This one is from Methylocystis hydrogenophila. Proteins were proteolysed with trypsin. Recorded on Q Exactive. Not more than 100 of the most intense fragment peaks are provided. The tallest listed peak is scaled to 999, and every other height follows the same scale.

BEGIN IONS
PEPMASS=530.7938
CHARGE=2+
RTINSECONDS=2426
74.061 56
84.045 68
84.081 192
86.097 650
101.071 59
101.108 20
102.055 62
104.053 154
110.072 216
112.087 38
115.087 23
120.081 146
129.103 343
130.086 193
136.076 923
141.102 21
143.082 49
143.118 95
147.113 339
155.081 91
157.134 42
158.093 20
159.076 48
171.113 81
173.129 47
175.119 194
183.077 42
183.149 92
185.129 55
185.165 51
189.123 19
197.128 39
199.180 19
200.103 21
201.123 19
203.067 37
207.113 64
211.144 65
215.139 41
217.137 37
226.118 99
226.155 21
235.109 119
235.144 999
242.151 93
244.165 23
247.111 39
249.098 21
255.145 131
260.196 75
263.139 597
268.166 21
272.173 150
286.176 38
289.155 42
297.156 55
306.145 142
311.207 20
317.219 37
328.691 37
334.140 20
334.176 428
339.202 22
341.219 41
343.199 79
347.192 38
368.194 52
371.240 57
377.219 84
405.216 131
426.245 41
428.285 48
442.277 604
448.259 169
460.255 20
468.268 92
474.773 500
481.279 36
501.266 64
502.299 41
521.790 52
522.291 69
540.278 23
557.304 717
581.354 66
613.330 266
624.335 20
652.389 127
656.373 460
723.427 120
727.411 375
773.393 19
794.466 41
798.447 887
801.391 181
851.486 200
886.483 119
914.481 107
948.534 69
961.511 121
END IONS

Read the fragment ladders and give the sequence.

For precursor m/z 530.7938 and charge 2+: neutral mass 1059.573 Da.

y ions, from the C-terminus, starting at water plus a proton (19.018):
y1 175.119: +156.101 = R
y2 272.173: +97.054 = P
y3 371.240: +99.067 = V
y4 442.277: +71.037 = A
y5 557.304: +115.027 = D
y6 656.373: +99.069 = V
y7 727.411: +71.038 = A
y8 798.447: +71.036 = A
y9 961.511: +163.064 = Y
Remaining mass between the last y ion and MH+: 99.07 = V

b series from the N-terminal end, starting value H+ (1.007):
b2 263.139: +262.132 = perhaps V + Y (order unknown)
b3 334.176: +71.037 = A
b4 405.216: +71.040 = A

Match = VYAAVDAVPR, mass (calc.) = 1059.571 Da.

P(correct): 0.99
Peak labels: {"R-NH3 immonium": 112.087, "int. AA-CO": 115.087, "Y immonium": 136.076, "int. AA": 143.082, "int. AV-CO": 143.118, "y1-NH3": 158.093, "int. AV": 171.113, "y1": 175.119, "int. VP": 197.128, "int. YA-CO": 207.113, "int. YA": 235.109, "a2": 235.144, "int. AAV": 242.151, "y2-NH3": 255.145, "b2": 263.139, "y2": 272.173, "int. YAA": 306.145, "y6(2+)": 328.691, "b3": 334.176, "y3": 371.240, "a4": 377.219, "b4": 405.216, "y4": 442.277, "parent-H2O(2+)": 521.790, "y5-NH3": 540.278, "y5": 557.304, "y6": 656.373, "y7": 727.411, "y8": 798.447, "y9": 961.511}
Probably mixed in: LPGAAAIGHVR, 2+, precursor 531.31. Ions: b2 211.144, b3 268.166, b4 339.202, y4 468.268, b6 481.279, y5 581.354, y6 652.389, y7 723.427, y8 794.466, y9 851.486, y10 948.534